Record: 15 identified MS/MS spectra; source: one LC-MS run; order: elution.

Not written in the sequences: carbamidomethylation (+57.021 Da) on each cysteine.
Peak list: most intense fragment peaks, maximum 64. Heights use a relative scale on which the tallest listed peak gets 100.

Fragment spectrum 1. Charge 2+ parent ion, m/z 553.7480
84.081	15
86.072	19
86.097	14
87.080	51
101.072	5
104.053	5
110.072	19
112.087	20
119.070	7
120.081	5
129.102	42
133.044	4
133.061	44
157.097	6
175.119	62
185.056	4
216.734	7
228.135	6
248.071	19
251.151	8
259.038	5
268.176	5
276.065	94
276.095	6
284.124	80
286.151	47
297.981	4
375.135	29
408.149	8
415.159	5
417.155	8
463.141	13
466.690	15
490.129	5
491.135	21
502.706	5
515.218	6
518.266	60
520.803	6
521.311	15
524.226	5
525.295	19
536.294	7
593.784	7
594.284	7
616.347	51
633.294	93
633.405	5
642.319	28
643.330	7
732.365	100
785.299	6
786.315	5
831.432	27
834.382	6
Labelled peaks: 175.119 y(1) +R | 518.266 y(5) | 633.294 y(6) +N[Deamidated] | 732.365 y(7) +V | 831.432 y(8) +V | 276.065 b(2) +DC | 375.135 b(3) +V | 248.071 a(2) | 112.087 imm R-NH3 | 133.044 imm C(cam)
Candidate sequences:
#1 DCVVN[Deamidated]GANTR, probability 99%
Modified residues: deamidation on N5; Precursor error: -0.7 ppm; Backbone bonds with an ion: 5 of 9; Protein's organism: Frankia alni; Residues the ladder does not order: D1-C2, G6-T9

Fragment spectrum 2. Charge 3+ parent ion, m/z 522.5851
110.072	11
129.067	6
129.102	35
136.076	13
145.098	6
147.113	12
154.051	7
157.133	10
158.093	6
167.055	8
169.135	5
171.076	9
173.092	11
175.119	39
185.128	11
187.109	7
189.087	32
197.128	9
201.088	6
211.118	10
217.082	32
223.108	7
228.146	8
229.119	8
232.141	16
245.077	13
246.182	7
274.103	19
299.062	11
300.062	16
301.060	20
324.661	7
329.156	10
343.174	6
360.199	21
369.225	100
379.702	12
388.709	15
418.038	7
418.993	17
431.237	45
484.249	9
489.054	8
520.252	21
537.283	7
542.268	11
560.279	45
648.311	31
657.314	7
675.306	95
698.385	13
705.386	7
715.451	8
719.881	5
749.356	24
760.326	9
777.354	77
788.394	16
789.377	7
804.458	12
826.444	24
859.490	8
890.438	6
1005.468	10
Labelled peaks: 175.119 y(1) +R | 232.141 y(2) +G | 360.199 y(3) +Q | 431.237 y(4) +A | 560.279 y(5) +E | 675.306 y(6) +D | 788.394 y(7) +L | 228.146 b(2) +AR | 520.252 b(4) +YE | 648.311 b(5) +Q | 324.661 b(5)^2 | 777.354 b(6) +E | 890.438 b(7) +L | 1005.468 b(8) +D | 158.093 y(1)-NH3 | 343.174 y(3)-NH3 | 542.268 y(5)-H2O | 329.156 y(6)-H2O^2 | 211.118 b(2)-NH3 | 760.326 b(6)-NH3 | 749.356 a(6) | 173.092 internal EA-CO | 201.088 internal EA | 217.082 internal DE-CO | 229.119 internal LD | 245.077 internal DE | 136.076 imm Y
Candidate sequences:
#1 ARYEQELDEAQGR with an M+1 precursor, probability 99%
Modified residues: none; Backbone bonds with an ion: 10 of 12; Protein's organism: Frankia alni; Residues the ladder does not order: A1-R2, Y3-E4

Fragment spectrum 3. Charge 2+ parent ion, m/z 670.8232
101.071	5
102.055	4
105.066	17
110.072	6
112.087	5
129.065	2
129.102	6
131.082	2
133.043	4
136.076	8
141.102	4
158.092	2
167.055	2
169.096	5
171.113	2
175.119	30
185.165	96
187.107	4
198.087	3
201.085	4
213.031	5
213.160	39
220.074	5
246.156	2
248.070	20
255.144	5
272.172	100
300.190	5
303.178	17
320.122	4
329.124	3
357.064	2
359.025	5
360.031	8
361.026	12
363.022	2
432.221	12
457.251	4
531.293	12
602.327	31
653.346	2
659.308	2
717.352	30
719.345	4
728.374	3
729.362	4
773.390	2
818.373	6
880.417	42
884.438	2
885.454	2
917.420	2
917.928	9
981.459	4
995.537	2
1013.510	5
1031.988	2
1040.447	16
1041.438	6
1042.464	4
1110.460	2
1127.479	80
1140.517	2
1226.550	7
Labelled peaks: 175.119 y(1) +R | 246.156 y(2) +A | 303.178 y(3) +G | 432.221 y(4) +E | 531.293 y(5) +V | 602.327 y(6) +A | 717.352 y(7) +D | 880.417 y(8) +Y | 1040.447 y(9) +C | 1127.479 y(10) +S | 1226.550 y(11) +V | 213.160 b(2) +IV | 300.190 b(3) +S | 158.092 y(1)-NH3 | 1110.460 y(10)-NH3 | 185.165 a(2) | 101.071 internal GA-CO | 129.065 internal GA | 169.096 internal VS-H2O | 171.113 internal AV | 187.107 internal VS | 220.074 internal SC-CO | 248.070 internal SC | 102.055 imm E | 112.087 imm R-NH3 | 133.043 imm C(cam) | 136.076 imm Y
Candidate sequences:
#1 IVSCYDAVEGAR with an M+1 precursor, probability 99%
Modified residues: only the fixed ones; Backbone bonds with an ion: 11 of 11; Protein's organism: Frankia alni; Residues the ladder does not order: none

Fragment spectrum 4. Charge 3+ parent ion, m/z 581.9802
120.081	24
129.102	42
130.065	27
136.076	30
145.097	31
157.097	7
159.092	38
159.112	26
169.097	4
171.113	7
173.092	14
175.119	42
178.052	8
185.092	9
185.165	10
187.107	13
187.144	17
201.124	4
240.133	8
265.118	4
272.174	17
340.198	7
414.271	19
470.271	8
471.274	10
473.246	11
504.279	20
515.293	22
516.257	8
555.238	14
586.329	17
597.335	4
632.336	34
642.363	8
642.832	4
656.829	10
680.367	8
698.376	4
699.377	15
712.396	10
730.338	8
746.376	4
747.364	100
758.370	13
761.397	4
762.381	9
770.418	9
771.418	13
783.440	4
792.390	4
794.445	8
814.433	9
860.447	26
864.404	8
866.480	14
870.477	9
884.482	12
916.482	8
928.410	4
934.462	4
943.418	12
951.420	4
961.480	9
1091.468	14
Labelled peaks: 175.119 y(1) +R | 504.279 y(4) +SLE | 632.336 y(5) +Q | 747.364 y(6) +N[Deamidated] | 860.447 y(7) +I | 187.107 b(2) +SV | 414.271 b(4) +KV | 712.396 b(8) | 783.440 b(9) +A | 884.482 b(10) +T | 730.338 y(6)-NH3 | 656.829 y(13)-H2O^2 | 169.097 b(2)-H2O | 866.480 b(10)-H2O | 159.112 a(2)
Candidate sequences:
#1 SVKVPGSGATIN[Deamidated]QSLER, probability 98%
Modified residues: deamidation on N12; Precursor error: +1.4 ppm; Backbone bonds with an ion: 9 of 16; Protein's organism: Frankia alni; Residues the ladder does not order: S1-V2, K3-V4, P5-G8, S14-E16

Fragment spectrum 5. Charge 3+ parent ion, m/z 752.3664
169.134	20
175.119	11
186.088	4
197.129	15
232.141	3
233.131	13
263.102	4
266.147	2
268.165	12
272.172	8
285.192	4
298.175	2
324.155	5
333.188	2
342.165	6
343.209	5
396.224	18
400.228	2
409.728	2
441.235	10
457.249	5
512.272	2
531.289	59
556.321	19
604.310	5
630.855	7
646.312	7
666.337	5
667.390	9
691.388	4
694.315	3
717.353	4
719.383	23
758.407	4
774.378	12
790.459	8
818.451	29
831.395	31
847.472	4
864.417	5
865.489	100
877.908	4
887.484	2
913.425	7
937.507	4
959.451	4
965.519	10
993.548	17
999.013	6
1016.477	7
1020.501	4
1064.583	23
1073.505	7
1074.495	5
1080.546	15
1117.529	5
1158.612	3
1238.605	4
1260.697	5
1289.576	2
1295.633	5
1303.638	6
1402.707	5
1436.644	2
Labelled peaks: 175.119 y(1) +R | 232.141 y(2) +G | 333.188 y(3) +T | 531.289 y(5) +PT | 266.147 y(5)^2 | 646.312 y(6) +D | 717.353 y(7) +A | 774.378 y(8) +G | 831.395 y(9) +G | 959.451 y(10) +Q | 1016.477 y(11) +G | 1073.505 y(12) +G | 1289.576 y(14) +DT | 1436.644 y(15) +F | 457.249 b(4) | 556.321 b(5) +V | 719.383 b(6) +Y | 818.451 b(7) +V | 409.728 b(7)^2 | 965.519 b(8) +F | 1080.546 b(9) +D | 1238.605 b(11) +TG | 1295.633 b(12) +G | 691.388 a(6) | 790.459 a(7) | 186.088 internal GQ | 263.102 internal FD
Candidate sequences:
#1 RSNVVYVFDTGGQGGADPTTGR with an M+1 precursor, probability 99%
Modified residues: none; Backbone bonds with an ion: 17 of 21; Protein's organism: Frankia alni; Residues the ladder does not order: R1-V4, P18-T19

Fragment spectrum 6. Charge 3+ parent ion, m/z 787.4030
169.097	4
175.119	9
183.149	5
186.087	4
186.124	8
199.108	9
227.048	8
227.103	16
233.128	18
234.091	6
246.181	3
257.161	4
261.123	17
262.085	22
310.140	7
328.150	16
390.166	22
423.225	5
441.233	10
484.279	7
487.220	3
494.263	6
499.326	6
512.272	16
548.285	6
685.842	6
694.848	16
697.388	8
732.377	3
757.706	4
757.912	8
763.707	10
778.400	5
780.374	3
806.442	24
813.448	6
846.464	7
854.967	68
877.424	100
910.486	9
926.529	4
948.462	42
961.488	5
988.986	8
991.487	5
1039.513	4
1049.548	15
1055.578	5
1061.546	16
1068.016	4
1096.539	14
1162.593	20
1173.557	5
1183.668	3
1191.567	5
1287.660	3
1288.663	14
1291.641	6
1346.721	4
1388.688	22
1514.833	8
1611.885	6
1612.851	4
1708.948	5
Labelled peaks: 246.181 y(2) +VK | 499.326 y(5) +GPV | 813.448 y(8) +GQE | 926.529 y(9) +I | 1055.578 y(10) +E | 1183.668 y(11) +K | 1346.721 y(12) +Y | 1514.833 y(14) +PA | 757.912 y(14)^2 | 1611.885 y(15) +P | 806.442 y(15)^2 | 1708.948 y(16) +P | 854.967 y(16)^2 | 1049.548 y(19)^2 +PYE | 262.085 b(2) +TC | 846.464 y(16)-NH3^2 | 910.486 y(17)-H2O^2 | 234.091 a(2) | 390.166 internal PYE | 487.220 internal PYEP
Candidate sequences:
#1 TCPYEPPPAYKEIGQEGPVVK with an M+1 precursor, probability 90%
Modified residues: only the fixed ones; Backbone bonds with an ion: 11 of 20; Protein's organism: Frankia alni; Residues the ladder does not order: T1-C2, P3-E5, P8-A9, G14-E16, G17-V19, V20-K21

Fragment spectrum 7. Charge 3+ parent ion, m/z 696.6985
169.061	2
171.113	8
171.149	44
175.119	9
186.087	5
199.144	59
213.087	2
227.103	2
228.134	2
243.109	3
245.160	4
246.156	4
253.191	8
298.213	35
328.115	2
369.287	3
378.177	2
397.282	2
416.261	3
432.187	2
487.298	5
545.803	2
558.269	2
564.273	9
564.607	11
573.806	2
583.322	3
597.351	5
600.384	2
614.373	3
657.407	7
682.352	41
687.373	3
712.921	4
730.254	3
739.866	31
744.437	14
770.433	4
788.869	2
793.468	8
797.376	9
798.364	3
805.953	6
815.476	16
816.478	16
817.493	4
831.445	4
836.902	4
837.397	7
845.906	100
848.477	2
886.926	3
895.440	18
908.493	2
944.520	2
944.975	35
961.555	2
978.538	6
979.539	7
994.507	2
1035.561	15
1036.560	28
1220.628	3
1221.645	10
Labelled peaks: 175.119 y(1) +R | 614.373 y(5) | 848.477 y(7) +AY | 961.555 y(8) +I | 545.803 y(9)^2 +E | 682.352 y(12)^2 +GSE | 739.866 y(13)^2 +D | 797.376 y(14)^2 +D | 845.906 y(15)^2 +P | 895.440 y(16)^2 +V | 944.975 y(17)^2 +V | 994.507 y(18)^2 +V | 199.144 b(2) +VV | 298.213 b(3) +V | 397.282 b(4) +V | 597.351 y(5)-NH3 | 831.445 y(7)-NH3 | 788.869 y(14)-NH3^2 | 836.902 y(15)-H2O^2 | 837.397 y(15)-NH3^2 | 886.926 y(16)-NH3^2 | 171.149 a(2) | 369.287 a(4) | 213.087 internal PD | 328.115 internal PDD
Candidate sequences:
#1 VVVVPDDGSEEIAYPVSRR with an M+1 precursor, probability 99%
Modified residues: none; Backbone bonds with an ion: 12 of 18; Protein's organism: Frankia alni; Residues the ladder does not order: G8-E10, A13-Y14, P15-R18

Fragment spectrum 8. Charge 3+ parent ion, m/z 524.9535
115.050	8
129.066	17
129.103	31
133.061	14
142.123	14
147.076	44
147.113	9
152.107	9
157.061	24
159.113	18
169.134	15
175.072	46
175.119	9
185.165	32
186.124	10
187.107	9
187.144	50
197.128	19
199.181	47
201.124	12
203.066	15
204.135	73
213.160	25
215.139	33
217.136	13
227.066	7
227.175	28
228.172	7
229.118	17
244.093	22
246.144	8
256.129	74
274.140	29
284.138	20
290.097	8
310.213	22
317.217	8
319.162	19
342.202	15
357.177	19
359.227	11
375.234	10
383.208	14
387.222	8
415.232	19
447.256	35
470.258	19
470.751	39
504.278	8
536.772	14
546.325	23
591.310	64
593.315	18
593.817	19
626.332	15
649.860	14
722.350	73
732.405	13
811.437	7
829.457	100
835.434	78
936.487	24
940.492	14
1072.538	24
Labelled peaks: 147.113 y(1) +K | 204.135 y(2) +G | 319.162 y(3) +D | 447.256 y(4) +K | 546.325 y(5) +V | 732.405 y(6) +W | 829.457 y(7) +P | 415.232 y(7)^2 | 1072.538 y(9) +DQ | 536.772 y(9)^2 | 593.315 y(10)^2 +L | 649.860 y(11)^2 +L | 175.072 b(2) +SS | 274.140 b(3) +V | 387.222 b(4) +L | 129.103 y(1)-H2O | 186.124 y(2)-H2O | 187.107 y(2)-NH3 | 940.492 y(8)-NH3 | 470.258 y(8)-H2O^2 | 470.751 y(8)-NH3^2 | 157.061 b(2)-H2O | 256.129 b(3)-H2O | 147.076 a(2) | 246.144 a(3) | 359.227 a(4) | 185.165 internal VL-CO | 199.181 internal LL-CO | 201.124 internal LD-CO | 213.160 internal VL | 227.175 internal LL | 228.172 internal VK | 229.118 internal LD | 244.093 internal DQ | 284.138 internal PW | 342.202 internal LLD | 357.177 internal LDQ | 383.208 internal PWV | 626.332 internal PWVKD | 593.817 y(10)^2 isotope
Candidate sequences:
#1 SSVLLDQPWVKDGK with an M+1 precursor, probability 99%
Modified residues: none; Backbone bonds with an ion: 11 of 13; Protein's organism: Frankia alni; Residues the ladder does not order: D6-Q7

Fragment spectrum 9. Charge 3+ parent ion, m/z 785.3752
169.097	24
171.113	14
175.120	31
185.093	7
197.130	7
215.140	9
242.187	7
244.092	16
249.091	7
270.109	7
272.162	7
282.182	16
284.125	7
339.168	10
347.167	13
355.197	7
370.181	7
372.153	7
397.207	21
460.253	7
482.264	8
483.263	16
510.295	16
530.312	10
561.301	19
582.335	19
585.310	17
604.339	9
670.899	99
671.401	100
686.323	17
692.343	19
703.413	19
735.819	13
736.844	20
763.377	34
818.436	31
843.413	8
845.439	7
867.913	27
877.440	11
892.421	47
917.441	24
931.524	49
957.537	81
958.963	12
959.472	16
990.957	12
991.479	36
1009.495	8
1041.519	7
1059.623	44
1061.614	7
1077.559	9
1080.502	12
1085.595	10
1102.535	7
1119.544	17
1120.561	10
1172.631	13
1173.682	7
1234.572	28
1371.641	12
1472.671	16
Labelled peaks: 175.120 y(1) +R | 347.167 y(3) +GD | 460.253 y(4) +L | 561.301 y(5) +T | 692.343 y(6) +M | 763.377 y(7) +A | 892.421 y(8) +E | 991.479 y(9) +V | 1371.641 y(12) +HDQ | 686.323 y(12)^2 | 1472.671 y(13) +T | 736.844 y(13)^2 | 867.913 y(15)^2 +YV | 917.441 y(16)^2 +V | 990.957 y(17)^2 +M[Oxidation] | 171.113 b(2) +LG | 272.162 b(3) +T | 1119.544 b(10) | 1234.572 b(11) +D | 1102.535 y(10)-NH3 | 958.963 y(17)-CH4SO^2 | 355.197 b(4)-H2O | 959.472 y(17)-CH4SO^2 isotope
Candidate sequences:
#1 LGTTM[Oxidation]VYVTHDQVEAMTLGDR with an M+1 precursor, probability 99%
Modified residues: oxidation on M5; Backbone bonds with an ion: 17 of 20; Protein's organism: Frankia alni; Residues the ladder does not order: L1-G2, Y7-V8, G19-D20

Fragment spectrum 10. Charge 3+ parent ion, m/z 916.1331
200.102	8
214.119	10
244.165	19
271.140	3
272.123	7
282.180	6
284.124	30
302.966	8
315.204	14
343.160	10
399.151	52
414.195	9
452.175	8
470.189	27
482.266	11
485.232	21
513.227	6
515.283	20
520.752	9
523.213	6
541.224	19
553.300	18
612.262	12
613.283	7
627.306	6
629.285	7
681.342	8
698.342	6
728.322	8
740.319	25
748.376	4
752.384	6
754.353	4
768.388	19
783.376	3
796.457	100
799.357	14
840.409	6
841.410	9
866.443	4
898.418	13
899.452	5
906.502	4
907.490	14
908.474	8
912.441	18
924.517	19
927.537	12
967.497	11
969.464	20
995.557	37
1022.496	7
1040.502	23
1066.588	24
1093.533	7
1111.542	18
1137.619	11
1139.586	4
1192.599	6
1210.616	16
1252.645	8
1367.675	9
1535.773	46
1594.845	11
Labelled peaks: 244.165 y(2) +PK | 315.204 y(3) +A | 515.283 y(5) +AE | 796.457 y(8) +PAI | 924.517 y(9) +Q | 995.557 y(10) +A | 1066.588 y(11) +A | 1137.619 y(12) +A | 1252.645 y(13) +D | 1367.675 y(14) +D | 1535.773 y(16) +PA | 768.388 y(16)^2 | 214.119 b(3) +AAA | 343.160 b(4) +E | 414.195 b(5) +A | 485.232 b(6) +A | 728.322 b(8) +QD | 799.357 b(9) +A | 912.441 b(10) +L | 969.464 b(11) +G | 1040.502 b(12) +A | 1111.542 b(13) +A | 1210.616 b(14) +V | 906.502 y(9)-H2O | 907.490 y(9)-NH3 | 908.474 y(20)-H2O^2 | 1022.496 b(12)-H2O | 1093.533 b(13)-H2O | 1192.599 b(14)-H2O | 200.102 internal AQ | 271.140 internal AAQ | 272.123 internal AAE | 282.180 internal PAI | 284.124 internal PAD | 399.151 internal PADD | 470.189 internal PADDA | 541.224 internal PADDAA | 553.300 internal PAIAEA
Candidate sequences:
#1 AAAEAAQDALGAAVPADDAAAQPAIAEAPK with an M+1 precursor, probability 99%
Modified residues: none; Backbone bonds with an ion: 21 of 29; Protein's organism: Frankia alni; Residues the ladder does not order: Q7-D8, P15-A16, P23-I25, A26-E27, P29-K30

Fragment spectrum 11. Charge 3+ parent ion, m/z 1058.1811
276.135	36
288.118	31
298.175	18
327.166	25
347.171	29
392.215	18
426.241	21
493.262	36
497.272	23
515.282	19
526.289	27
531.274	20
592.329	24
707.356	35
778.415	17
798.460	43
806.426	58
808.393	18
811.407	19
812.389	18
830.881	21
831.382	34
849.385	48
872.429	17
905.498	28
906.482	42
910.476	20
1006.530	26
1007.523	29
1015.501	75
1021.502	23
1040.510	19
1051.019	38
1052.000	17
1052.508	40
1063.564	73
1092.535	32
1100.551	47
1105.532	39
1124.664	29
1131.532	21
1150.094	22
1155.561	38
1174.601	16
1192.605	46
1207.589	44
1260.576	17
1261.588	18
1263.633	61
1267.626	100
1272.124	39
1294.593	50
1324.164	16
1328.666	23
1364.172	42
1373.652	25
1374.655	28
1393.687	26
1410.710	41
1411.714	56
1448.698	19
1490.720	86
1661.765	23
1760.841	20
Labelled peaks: 906.482 y(8) | 1021.502 y(9) +D | 1092.535 y(10) +A | 1294.593 y(12) +SD | 1490.720 y(14) +PV | 1131.532 y(21)^2 | 1448.698 y(27)^2 | 276.135 b(2) +FQ | 347.171 b(3) +A | 811.407 b(7) | 910.476 b(8) +V | 1040.510 b(19)^2 | 1760.841 b(16)-H2O | 288.118 internal ADT | 298.175 internal TPV
Candidate sequences:
#1 FQAVDLHVESKPDNTPVSDADTAVESMIR with an M+1 precursor, probability 90%
Modified residues: none; Backbone bonds with an ion: 9 of 28; Protein's organism: Frankia alni; Residues the ladder does not order: F1-Q2, V4-H7, E9-T15, P16-V17, S18-D19, T22-R29

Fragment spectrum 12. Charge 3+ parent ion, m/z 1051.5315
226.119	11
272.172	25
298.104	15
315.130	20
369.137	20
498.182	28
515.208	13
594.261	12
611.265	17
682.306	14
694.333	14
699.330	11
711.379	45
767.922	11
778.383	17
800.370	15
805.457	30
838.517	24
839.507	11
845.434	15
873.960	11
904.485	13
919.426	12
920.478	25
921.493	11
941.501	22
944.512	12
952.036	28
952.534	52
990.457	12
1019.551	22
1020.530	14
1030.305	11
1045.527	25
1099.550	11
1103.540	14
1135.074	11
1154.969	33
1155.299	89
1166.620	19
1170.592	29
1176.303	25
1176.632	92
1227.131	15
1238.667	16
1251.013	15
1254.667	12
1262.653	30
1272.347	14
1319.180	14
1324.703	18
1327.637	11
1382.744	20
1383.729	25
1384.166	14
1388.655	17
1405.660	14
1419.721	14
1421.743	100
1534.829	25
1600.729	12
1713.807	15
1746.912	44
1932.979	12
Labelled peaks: 272.172 y(2) +PR | 805.457 y(6) | 920.478 y(7) +D | 1019.551 y(8) +V | 1166.620 y(9) +F | 1324.703 y(11) +GT | 1421.743 y(12) +P | 711.379 y(12)^2 | 1534.829 y(13) +L | 767.922 y(13)^2 | 1746.912 y(15) +PD | 873.960 y(15)^2 | 1932.979 y(17) +GE | 1099.550 y(20)^2 +GHA | 1135.074 y(21)^2 +A | 1170.592 y(22)^2 +A | 1227.131 y(23)^2 +I | 1262.653 y(24)^2 +A | 1319.180 y(25)^2 +I | 1383.729 y(26)^2 +E | 315.130 b(3) +QGE | 515.208 b(5) +AE | 699.330 b(7) +IA | 1405.660 b(15) | 298.104 b(3)-NH3 | 369.137 b(4)-NH3 | 498.182 b(5)-NH3 | 611.265 b(6)-NH3 | 682.306 b(7)-NH3 | 1388.655 b(15)-NH3 | 694.333 b(15)-H2O^2 | 1600.729 b(17)-NH3 | 800.370 b(17)-H2O^2 | 1713.807 b(18)-NH3 | 1045.527 p-NH3^3
Candidate sequences:
#1 QGEAEIAIAAGHAGEPDLPGTFVDYELKPR with an M+1 precursor, probability 99%
Modified residues: none; Backbone bonds with an ion: 18 of 29; Protein's organism: Frankia alni; Residues the ladder does not order: Q1-E3, G11-A13, G14-E15, P16-D17, G20-T21, Y25-K28, P29-R30

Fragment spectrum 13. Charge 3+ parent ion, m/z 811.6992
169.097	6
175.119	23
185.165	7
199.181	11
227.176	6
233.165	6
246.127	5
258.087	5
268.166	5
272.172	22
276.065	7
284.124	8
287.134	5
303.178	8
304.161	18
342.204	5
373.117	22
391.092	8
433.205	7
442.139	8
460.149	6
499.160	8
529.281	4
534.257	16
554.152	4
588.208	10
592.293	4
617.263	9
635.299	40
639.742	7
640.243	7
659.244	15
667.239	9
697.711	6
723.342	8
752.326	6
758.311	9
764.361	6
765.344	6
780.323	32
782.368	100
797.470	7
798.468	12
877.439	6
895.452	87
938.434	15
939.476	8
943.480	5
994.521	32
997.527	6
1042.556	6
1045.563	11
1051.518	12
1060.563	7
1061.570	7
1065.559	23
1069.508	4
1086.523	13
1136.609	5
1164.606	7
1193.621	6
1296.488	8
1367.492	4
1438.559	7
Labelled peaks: 175.119 y(1) +R | 304.161 y(2) +E | 433.205 y(3) +E | 534.257 y(4) +T | 635.299 y(5) +T | 782.368 y(6) +F | 895.452 y(7) +I | 994.521 y(8) +V | 1065.559 y(9) +A | 1193.621 y(11) +GA | 227.176 b(2) +LL | 342.204 b(3) +D | 617.263 b(5) +CD | 780.323 b(6) +Y | 1296.488 b(11) | 1438.559 b(13) +AA | 287.134 y(2)-NH3 | 764.361 y(6)-H2O | 765.344 y(6)-NH3 | 877.439 y(7)-H2O | 199.181 a(2) | 752.326 a(6) | 276.065 internal DC | 373.117 internal PCD | 391.092 internal DCD | 460.149 internal PCDS | 554.152 internal DCDY | 588.208 internal PCDSGA
Candidate sequences:
#1 LLDCDYPCDSGAAVIFTTEER with an M+1 precursor, probability 99%
Modified residues: only the fixed ones; Backbone bonds with an ion: 15 of 20; Protein's organism: Frankia alni; Residues the ladder does not order: C4-D5, P7-S10

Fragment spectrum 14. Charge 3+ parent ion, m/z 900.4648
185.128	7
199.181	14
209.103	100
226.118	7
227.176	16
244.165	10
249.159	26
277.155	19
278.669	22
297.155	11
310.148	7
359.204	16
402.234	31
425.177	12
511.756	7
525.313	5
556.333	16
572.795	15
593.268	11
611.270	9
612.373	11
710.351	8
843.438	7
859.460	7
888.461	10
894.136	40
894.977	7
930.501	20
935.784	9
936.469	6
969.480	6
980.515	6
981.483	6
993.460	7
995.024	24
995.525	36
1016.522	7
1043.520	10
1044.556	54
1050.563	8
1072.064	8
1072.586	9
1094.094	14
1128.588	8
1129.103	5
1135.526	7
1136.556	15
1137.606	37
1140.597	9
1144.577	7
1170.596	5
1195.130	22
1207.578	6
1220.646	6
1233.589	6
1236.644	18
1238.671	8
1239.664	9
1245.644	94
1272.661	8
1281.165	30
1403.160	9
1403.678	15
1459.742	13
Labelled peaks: 359.204 y(3) +PSR | 511.756 y(9)^2 | 859.460 y(16)^2 | 894.977 y(17)^2 +A | 930.501 y(18)^2 +A | 995.024 y(19)^2 +E | 1044.556 y(20)^2 +V | 1094.094 y(21)^2 +V | 1137.606 y(22)^2 +S | 1195.130 y(23)^2 +D | 1245.644 y(24)^2 +T | 1281.165 y(25)^2 +A | 209.103 b(2) +HA | 310.148 b(3) +T | 425.177 b(4) +D | 611.270 b(6) +SV | 710.351 b(7) +V | 1170.596 b(23)^2 | 1233.589 y(11)-NH3 | 1128.588 y(22)-H2O^2 | 1129.103 y(22)-NH3^2 | 1236.644 y(24)-H2O^2 | 1272.661 y(25)-NH3^2 | 593.268 b(6)-H2O | 894.136 p-H2O^3 | 185.128 internal AI | 995.525 y(19)^2 isotope
Candidate sequences:
#1 HATDSVVEAAAIVALVESAYRGEPSR with an M+1 precursor, probability 90%
Modified residues: none; Backbone bonds with an ion: 12 of 25; Protein's organism: Frankia alni; Residues the ladder does not order: A11-E17, S18-E23, P24-R26

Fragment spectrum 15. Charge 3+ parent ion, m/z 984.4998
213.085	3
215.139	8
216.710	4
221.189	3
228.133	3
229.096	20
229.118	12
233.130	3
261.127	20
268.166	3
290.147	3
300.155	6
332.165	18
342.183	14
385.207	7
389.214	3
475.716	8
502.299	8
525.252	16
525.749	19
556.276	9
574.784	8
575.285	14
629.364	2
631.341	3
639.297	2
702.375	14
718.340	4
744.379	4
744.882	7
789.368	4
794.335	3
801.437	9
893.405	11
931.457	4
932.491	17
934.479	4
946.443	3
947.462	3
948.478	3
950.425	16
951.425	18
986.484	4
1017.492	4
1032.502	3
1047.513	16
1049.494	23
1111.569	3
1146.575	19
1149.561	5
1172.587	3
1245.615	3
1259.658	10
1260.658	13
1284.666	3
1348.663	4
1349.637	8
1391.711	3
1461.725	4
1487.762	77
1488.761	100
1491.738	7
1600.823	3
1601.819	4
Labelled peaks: 290.147 y(2) +DR | 389.214 y(3) +V | 502.299 y(4) +L | 631.341 y(5) +E | 702.375 y(6) +A | 801.437 y(7) +V | 932.491 y(8) +M | 1047.513 y(9) +D | 1146.575 y(10) +V | 1259.658 y(11) +I | 1487.762 y(13) +PM | 744.379 y(13)^2 | 1600.823 y(14) +I | 1260.658 y(23)^2 | 934.479 y(26)^3 +LAP | 261.127 b(2) +M[Oxidation]L | 332.165 b(3) +A | 794.335 b(7) | 893.405 b(8) +V | 950.425 b(9) +G | 1049.494 b(10) +V | 1348.663 b(13) +VEA | 1461.725 b(14) +I | 268.166 b(3)-CH4SO | 233.130 a(2) | 213.085 internal PD | 229.118 internal VE | 300.155 internal VEA | 342.183 internal IPM | 385.207 internal GVVE | 556.276 internal PMIVD | 744.882 y(13)^2 isotope | 951.425 b(9) isotope | 1488.761 y(13) isotope | 1601.819 y(14) isotope
Candidate sequences:
#1 M[Oxidation]LAPDSYVGVVEAIPMIVDMVAELVDR with an M+3 precursor, probability 99%
Modified residues: oxidation on M1; Backbone bonds with an ion: 20 of 26; Protein's organism: Frankia alni; Residues the ladder does not order: D5-Y7, V11-A13, P15-M16, D26-R27

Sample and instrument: The sample was taken from Frankia alni ACN14a. Proteomic profiling of the nitrogen-fixing actinobacterium Frankia alni ACN14a to define proteins involved in its molecular dialogue with its actinorhizal plant host. The protease used was trypsin. Spectrometer: Q Exactive.